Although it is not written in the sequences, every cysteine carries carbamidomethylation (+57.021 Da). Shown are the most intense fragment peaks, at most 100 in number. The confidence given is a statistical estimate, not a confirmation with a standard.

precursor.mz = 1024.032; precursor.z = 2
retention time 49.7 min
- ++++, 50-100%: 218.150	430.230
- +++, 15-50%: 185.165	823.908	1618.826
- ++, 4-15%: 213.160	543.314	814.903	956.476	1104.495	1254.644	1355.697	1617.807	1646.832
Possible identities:
  VISTPGHTAGGISYYLPDAK (fairly confident, 90%)
Modified residues: none; Formula: C93H143N23O29; Calculated monoisotopic mass: 2046.0422 Da; Bonds covered: 8 of 19; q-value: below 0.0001; Organism: Brucella abortus; Observed mass: 2046.049 Da; Stretches of unproven order: V1-I2, S3-T4, P5-H7, A9-I12, S13-Y15, P17-D18, A19-K20
Annotated peaks: a(2) = 185.165; b(2) = 213.160; y(2) = 218.150; y(4) = 430.230; y(5) = 543.314; y(16)-18^2 = 814.903; y(16)^2 = 823.908; y(8) = 956.476; y(12) = 1254.644; y(13) = 1355.697; b(16) = 1617.807; y(16) = 1646.832

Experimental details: The specimen is from Brucella abortus. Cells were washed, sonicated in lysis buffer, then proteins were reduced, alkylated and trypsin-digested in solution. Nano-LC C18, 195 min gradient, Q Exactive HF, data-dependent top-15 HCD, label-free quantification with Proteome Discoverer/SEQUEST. The sample: strain: 104-M; material: cells. enzyme=trypsin.